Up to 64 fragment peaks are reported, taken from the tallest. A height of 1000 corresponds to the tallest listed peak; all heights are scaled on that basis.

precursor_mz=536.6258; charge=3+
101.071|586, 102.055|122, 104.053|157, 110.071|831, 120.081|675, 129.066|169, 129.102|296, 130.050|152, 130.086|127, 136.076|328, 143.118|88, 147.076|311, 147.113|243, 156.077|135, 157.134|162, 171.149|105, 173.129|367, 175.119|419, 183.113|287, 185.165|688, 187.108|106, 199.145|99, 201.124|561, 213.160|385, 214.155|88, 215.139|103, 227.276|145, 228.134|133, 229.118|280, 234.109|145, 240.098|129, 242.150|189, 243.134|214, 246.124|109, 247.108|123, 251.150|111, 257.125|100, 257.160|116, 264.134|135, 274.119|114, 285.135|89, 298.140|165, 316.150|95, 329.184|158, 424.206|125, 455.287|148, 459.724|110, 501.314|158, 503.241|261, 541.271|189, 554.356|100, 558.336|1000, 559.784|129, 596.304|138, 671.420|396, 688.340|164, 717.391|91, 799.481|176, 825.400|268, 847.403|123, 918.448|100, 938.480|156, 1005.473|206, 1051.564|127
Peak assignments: [(147.076, "y1"), (234.109, "y2"), (541.271, "y5"), (688.340, "y6"), (825.400, "y7"), (938.480, "y8"), (1051.564, "y9"), (229.118, "b2"), (316.150, "b3"), (129.066, "y1-H2O"), (130.050, "y1-NH3"), (298.140, "b3-H2O"), (201.124, "a2"), (329.184, "internal-SLQ"), (101.071, "immonium Q"), (110.071, "immonium H"), (120.081, "immonium F")]
Best candidate: LDSLQLLHFHLGSQ [toss-up]; LDSIQLLHFHLGSQ [toss-up]

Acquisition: Peptides were generated by digestion with trypsin. Fragmentation by HCD.